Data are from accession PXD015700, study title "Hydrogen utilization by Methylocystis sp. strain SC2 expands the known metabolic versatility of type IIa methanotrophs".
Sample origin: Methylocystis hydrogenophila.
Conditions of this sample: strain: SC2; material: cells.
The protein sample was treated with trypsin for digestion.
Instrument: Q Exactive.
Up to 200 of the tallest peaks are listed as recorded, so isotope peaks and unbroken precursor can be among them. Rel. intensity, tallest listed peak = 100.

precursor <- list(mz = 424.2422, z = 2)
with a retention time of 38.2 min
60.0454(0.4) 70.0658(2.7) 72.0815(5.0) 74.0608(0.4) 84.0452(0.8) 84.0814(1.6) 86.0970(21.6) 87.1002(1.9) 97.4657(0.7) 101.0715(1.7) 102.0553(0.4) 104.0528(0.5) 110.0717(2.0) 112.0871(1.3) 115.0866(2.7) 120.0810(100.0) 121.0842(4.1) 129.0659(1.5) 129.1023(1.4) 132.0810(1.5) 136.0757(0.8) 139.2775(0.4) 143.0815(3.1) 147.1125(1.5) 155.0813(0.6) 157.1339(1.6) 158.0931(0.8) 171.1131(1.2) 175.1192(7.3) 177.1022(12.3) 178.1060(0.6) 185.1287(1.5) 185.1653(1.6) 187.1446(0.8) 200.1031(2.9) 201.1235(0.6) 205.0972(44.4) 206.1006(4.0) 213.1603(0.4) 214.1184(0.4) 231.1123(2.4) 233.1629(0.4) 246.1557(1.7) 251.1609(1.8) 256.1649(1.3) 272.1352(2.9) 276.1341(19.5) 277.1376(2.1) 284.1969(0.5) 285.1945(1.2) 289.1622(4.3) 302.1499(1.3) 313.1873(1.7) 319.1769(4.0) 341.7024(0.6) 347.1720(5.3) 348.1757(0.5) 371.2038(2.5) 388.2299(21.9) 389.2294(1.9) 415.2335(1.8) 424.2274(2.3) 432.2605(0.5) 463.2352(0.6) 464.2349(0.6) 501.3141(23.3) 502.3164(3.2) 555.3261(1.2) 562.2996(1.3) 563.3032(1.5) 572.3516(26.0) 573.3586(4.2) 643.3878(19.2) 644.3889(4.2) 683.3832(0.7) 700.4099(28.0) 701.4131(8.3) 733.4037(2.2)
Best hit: FGAAIVNR
Confidence: 99%
Modified residues: none; Monoisotopic mass: 846.4712 Da; Explained intensity: 92%; Backbone bonds with an ion: 7 of 7; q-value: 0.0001; Protein: CoxF (EHO51_02930, A0A3G8MBB9); Measured neutral mass: 846.470 Da; Order taken from the database: none
Annotated peaks: 120.0810 (Imm-F), 205.0972 (b2), 700.4099 (y7), 572.3516 (y5), 501.3141 (y4), 388.2299 (y3), 86.0970 (Imm-L/I), 276.1341 (b3), 643.3878 (y6), 177.1022 (a2), 701.4131 (y7 13C), 175.1192 (y1), 347.1720 (b4), 72.0815 (Imm-V), 289.1622 (y2), 573.3586 (y5 13C), 644.3889 (y6 13C), 121.0842 (Imm-F 13C), 206.1006 (b2 13C), 319.1769 (a4), 502.3164 (y4 13C), 143.0815 (int(AA)), 272.1352 (y2-NH3), 200.1031 (int(GAA)), 115.0866 (int(AA-CO)), 371.2038 (y3-NH3), 277.1376 (b3 13C), 87.1002 (Imm-L/I 13C), 389.2294 (y3 13C), 251.1609 (y4^2), 415.2335 (precursor-H2O^2), 313.1873 (int(GAAI)), 101.0715 (int(GA-CO)), 185.1653 (int(IV-CO)), 157.1339 (int(AI-CO)), 185.1287 (int(AI)), 129.0659 (int(GA)), 112.0871 (Imm-R-NH3), 256.1649 (int(AAI)), 555.3261 (y5-NH3), 158.0931 (y1-NH3), 683.3832 (y7-NH3), 178.1060 (a2 13C), 348.1757 (b4 13C), 284.1969 (int(AIV)), 213.1603 (int(IV)), 214.1184 (int(VN))